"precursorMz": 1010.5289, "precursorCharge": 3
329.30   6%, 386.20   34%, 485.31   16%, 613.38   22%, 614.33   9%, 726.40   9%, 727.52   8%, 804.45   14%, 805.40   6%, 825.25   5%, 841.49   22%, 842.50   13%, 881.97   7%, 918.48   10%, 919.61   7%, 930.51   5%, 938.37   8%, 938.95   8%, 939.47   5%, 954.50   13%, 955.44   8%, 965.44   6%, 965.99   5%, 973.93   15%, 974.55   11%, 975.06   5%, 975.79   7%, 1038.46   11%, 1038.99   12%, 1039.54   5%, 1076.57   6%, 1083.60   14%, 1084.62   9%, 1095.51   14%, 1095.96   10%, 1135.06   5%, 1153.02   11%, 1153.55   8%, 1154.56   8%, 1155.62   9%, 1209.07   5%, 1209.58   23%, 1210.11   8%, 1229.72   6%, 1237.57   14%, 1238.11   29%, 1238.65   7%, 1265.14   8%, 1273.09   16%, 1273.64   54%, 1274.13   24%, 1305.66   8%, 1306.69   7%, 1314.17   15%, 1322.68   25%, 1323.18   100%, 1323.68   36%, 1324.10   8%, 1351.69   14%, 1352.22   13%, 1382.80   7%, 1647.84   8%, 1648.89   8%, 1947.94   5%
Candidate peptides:
1. [+304.2071]-ADVTLNGTTQNDIDLAELDLGAVGPGR	almost certain, 99%
Elemental formula: C122[13C]7H214N34[15N]2O47
Error: +0.4 ppm
Bonds covered: 15 of 26
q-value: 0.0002
Protein: Htaa domain-containing protein (KY5_2268c, A0A291Q6Z4)
Position in protein: 138-164
Order not shown by the fragments: A1-L5, N6-T8, T9-Q10, N11-I13, P25-R27
What each peak is: 329.30: y3, 386.20: y4, 485.31: y5, 613.38: y7, 726.40: y8, 841.49: y9, 954.50: y10, 1083.60: y11, 1382.80: y14, 804.45: b5, 1076.57: b8, 1305.66: b10, 1647.84: b13, 881.97: b14(2+), 938.37: b15(2+), 973.93: b16(2+), 1038.99: b17(2+), 1095.51: b18(2+), 1153.02: b19(2+), 1209.58: b20(2+), 1238.11: b21(2+), 1273.64: b22(2+), 1323.18: b23(2+), 1351.69: b24(2+), 1314.17: b23-18(2+) or b23-17(2+), 614.33: y7 isotope, 805.40: b5 isotope, 842.50: y9 isotope, 955.44: y10 isotope, 1084.62: y11 isotope, 1306.69: b10 isotope, 1648.89: b13 isotope

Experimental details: The sample comes from Streptomyces formicae. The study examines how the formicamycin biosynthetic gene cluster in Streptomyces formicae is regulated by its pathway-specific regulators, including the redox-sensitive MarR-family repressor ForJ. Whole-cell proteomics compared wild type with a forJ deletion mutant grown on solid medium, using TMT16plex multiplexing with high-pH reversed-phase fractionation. The sample: material: whole-cell biomass; medium: SFM agar; time: 5 days growth. Proteins were digested with trypsin. Mass spectrometer Orbitrap Eclipse, fragmentation CID. Fragments were measured at unit resolution, so match them within 0.5 m/z.